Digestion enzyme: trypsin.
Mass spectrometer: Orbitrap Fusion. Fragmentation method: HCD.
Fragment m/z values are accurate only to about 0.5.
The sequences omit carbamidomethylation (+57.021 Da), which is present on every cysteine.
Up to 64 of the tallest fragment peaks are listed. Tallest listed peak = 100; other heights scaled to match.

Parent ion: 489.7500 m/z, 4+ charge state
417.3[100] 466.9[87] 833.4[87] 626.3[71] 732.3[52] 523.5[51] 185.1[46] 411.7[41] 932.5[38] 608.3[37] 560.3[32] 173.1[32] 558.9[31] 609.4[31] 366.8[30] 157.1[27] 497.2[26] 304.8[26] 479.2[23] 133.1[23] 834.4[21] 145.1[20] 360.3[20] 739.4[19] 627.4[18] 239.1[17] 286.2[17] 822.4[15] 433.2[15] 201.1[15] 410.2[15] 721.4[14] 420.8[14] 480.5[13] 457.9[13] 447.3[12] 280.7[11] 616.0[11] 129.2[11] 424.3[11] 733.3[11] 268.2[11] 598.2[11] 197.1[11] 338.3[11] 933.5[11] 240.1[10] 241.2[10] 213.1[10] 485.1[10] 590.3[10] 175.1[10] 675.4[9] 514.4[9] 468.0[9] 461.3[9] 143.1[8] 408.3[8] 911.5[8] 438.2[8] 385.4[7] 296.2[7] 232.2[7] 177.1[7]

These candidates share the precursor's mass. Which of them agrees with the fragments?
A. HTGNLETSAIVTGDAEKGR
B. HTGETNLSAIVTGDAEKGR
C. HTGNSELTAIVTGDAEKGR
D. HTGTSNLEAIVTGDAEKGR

C.

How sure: almost certain
Assigned peaks: 175.1 y1 | 232.2 y2 | 360.3 y3 | 560.3 y5 | 280.7 y5^2 | 675.4 y6 | 338.3 y6^2 | 732.3 y7 | 366.8 y7^2 | 833.4 y8 | 417.3 y8^2 | 932.5 y9 | 466.9 y9^2 | 523.5 y10^2 | 558.9 y11^2 | 239.1 b2 | 296.2 b3 | 410.2 b4 | 497.2 b5 | 626.3 b6 | 739.4 b7 | 420.8 b8^2 | 911.5 b9 | 157.1 y1-H2O | 479.2 b5-H2O | 447.3 b9-H2O^2 | 268.2 a3 | 721.4 b7-H2O or y14-H2O^2 | 627.4 b6 isotope | 733.3 y7 isotope | 834.4 y8 isotope | 933.5 y9 isotope